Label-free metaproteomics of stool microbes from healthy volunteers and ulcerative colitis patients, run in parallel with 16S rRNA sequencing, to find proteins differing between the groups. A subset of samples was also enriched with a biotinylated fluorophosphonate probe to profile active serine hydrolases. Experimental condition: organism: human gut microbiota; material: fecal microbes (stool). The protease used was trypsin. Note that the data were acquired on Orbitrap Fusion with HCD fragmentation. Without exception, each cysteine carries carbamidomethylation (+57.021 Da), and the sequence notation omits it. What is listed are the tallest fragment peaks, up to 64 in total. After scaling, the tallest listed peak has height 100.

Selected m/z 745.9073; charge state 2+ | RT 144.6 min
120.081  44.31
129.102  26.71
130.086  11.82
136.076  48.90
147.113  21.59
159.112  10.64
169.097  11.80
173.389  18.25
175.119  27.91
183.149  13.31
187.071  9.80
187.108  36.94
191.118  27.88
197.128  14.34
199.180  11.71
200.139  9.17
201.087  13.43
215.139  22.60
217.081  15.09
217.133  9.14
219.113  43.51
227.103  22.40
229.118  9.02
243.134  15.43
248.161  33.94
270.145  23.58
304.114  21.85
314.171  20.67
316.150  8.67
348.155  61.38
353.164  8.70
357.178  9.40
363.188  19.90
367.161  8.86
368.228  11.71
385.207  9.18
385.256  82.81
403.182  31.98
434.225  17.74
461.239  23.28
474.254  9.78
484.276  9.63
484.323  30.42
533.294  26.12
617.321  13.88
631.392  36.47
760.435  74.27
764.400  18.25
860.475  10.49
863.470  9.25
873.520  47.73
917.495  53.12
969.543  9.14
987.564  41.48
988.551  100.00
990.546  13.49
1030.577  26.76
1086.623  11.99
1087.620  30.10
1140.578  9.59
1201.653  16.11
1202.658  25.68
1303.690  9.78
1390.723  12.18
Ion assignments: 147.113: y1, 248.161: y2, 363.188: y3, 434.225: y4, 533.294: y5, 860.475: y8, 917.495: y9, 1030.577: y10, 219.113: b2, 348.155: b3, 461.239: b4, 129.102: y1-H2O, 130.086: y1-NH3, 191.118: a2, 314.171: internal AEL, 385.207: internal GEVV, 120.081: Imm-F
Hits:
  FAELLGEVVVADTK | very high, 99%
Modifications: none | Molecular formula: C68H111N15O22 | Theoretical neutral mass: 1489.8028 Da | Intensity explained: 31% | Bond coverage: 10 of 13 | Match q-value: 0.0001 | Order not fixed by the main ion series: F1-A2, E7-V9